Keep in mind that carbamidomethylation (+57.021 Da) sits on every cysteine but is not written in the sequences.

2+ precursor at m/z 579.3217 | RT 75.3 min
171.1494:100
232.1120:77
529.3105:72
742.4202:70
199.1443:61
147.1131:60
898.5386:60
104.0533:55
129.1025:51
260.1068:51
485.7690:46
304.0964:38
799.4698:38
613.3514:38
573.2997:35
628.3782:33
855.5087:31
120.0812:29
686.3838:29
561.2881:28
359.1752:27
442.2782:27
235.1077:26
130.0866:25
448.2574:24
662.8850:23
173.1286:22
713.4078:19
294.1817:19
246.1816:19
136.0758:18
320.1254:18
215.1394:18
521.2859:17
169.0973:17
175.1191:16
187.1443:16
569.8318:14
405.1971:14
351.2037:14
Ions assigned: 175.1191 (y1) | 232.1120 (a2) | 260.1068 (b2) | 359.1752 (b3) | 573.2997 (y5) | 686.3838 (y6) | 799.4698 (y7) | 898.5386 (y8)
Ranking: {"CVVILPDSVR": 0.99}
Chemical formula: C50H88N14O15S
Theoretical neutral mass: 1156.6274 Da
Precursor mass error: +1.2 ppm
Matched intensity: 24%
Backbone bonds with an ion: 5 of 9
Taxon: Mus musculus
Precursor neutral mass: 1156.629 Da
Residues whose order the peaks leave open: C1-V2, P6-V9

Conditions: Organism: Mus musculus. Conditions of this sample: genotype: wild type; health: healthy. Enzymatic digestion was performed using trypsin. Instrument: Q Exactive HF-X; fragmentation: HCD.